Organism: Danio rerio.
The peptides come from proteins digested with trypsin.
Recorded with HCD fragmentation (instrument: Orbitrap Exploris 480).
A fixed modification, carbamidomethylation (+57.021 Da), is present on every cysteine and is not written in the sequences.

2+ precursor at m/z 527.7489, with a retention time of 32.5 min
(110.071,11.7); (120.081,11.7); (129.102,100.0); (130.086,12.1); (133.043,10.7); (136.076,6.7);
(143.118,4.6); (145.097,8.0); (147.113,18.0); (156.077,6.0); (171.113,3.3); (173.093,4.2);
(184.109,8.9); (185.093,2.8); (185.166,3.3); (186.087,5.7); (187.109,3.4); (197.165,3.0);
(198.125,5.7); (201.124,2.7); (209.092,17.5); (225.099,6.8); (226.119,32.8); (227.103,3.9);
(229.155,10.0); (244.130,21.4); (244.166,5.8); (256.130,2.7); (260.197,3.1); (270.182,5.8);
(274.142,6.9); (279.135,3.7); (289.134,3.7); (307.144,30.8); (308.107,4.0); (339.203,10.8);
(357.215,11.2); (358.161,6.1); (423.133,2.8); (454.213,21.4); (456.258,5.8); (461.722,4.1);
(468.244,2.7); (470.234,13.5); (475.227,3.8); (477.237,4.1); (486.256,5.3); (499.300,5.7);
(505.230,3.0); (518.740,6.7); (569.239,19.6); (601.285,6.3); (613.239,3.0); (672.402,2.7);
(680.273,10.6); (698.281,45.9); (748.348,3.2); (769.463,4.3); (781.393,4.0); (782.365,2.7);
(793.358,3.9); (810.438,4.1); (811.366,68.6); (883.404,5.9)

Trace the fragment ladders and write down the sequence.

Precursor m/z 527.7489, charge 2+, neutral mass 1053.483 Da.

y ladder as read from the C-terminus, with water plus a proton (19.018) as the base:
y1 147.113: +128.095 = K
y2 307.144: +160.031 = C(+57.02)
y3 454.213: +147.069 = F
y4 569.239: +115.026 = D
y5 698.281: +129.042 = E
y6 811.366: +113.085 = L/I
From the end of the y ladder to the whole peptide (MH+): 243.12 = a mass that would fit D + K, or R + S

b series, N-terminal residue first, counted from a proton (1.007):
b2 244.130: +243.123 = a mass that would fit D + K, or R + S
b3 357.215: +113.085 = L/I
b4 486.256: +129.041 = E
b5 601.285: +115.029 = D
b6 748.348: +147.063 = F
The whole peptide (MH+ - H2O) lies 288.13 above the last b ion, matching a mass that would fit C(+57.02) + K

The steps fix [243.123 Da]LEDFCK, where a mass stands for residues that they leave open. L stands for leucine or isoleucine, which have the same mass.

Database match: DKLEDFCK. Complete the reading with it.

243.123: DK, 243.122 by calculation
Peptide mass: 1053.480 Da (calculated).

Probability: 0.99
Matched peaks: 120.081 imm(F), 129.102 y1-H2O, 130.086 y1-NH3, 133.043 imm(C(cam)), 147.113 y1, 226.119 b2-H2O, 227.103 b2-NH3, 244.130 b2, 289.134 y2-H2O, 307.144 y2, 308.107 internal FC, 339.203 b3-H2O, 357.215 b3, 358.161 internal LED, 423.133 internal DFC, 454.213 y3, 461.722 y7-NH3^2, 468.244 b4-H2O, 470.234 y7^2, 486.256 b4, 505.230 internal LEDF, 518.740 p-H2O^2, 569.239 y4, 601.285 b5, 680.273 y5-H2O, 698.281 y5, 748.348 b6, 793.358 y6-H2O, 811.366 y6